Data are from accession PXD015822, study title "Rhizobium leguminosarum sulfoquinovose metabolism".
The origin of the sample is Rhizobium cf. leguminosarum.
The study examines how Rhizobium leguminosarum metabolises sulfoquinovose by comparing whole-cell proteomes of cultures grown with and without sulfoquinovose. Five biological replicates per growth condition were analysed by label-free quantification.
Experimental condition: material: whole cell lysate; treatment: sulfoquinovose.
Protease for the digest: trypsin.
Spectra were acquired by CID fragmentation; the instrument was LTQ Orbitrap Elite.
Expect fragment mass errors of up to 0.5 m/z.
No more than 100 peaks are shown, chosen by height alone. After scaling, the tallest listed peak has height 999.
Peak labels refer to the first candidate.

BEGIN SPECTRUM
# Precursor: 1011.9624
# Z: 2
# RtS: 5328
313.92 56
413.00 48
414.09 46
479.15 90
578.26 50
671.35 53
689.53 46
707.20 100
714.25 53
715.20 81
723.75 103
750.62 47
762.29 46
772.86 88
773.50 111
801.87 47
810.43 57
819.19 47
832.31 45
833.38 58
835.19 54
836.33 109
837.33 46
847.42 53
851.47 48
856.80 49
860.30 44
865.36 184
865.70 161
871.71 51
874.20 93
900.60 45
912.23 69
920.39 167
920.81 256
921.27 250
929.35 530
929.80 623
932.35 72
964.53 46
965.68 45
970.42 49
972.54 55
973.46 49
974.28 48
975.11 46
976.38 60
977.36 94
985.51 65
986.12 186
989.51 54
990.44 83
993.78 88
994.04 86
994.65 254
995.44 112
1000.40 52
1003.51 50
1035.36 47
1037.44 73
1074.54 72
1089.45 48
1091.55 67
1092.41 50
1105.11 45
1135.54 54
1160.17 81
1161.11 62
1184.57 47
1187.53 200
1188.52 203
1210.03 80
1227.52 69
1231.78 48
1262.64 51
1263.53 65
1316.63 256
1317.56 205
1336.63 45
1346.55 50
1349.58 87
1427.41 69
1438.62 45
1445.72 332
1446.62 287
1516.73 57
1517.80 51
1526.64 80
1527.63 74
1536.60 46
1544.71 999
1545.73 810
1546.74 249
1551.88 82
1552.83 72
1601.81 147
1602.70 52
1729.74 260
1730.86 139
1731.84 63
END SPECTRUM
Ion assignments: 479.15 [y4], 578.26 [y5], 707.20 [y6], 1074.54 [b10], 1316.63 [b12], 1445.72 [b13], 1544.71 [b14], 772.86 [b14(2+)], 1601.81 [b15], 1729.74 [b16], 865.36 [b16(2+)], 932.35 [y8-17], 1526.64 [b14-18], 1516.73 [a14], 836.33 [y7 or b8], 929.35 [b17(2+) or y17-18(2+)], 1187.53 [y10 or b11], 1317.56 [b12 13C], 1446.62 [b13 13C], 1545.73 [b14 13C], 1602.70 [b15 13C], 1730.86 [b16 13C]
Proposed peptide: FGIGMNTDHTLEEVGQQF
Certainty: 0.99
Molecular formula: C88H131N23O30S; Theoretical neutral mass: 2021.9153 Da; Error: -2.5 ppm; Explained intensity: 44%; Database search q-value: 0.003; Measured neutral mass: 2021.910 Da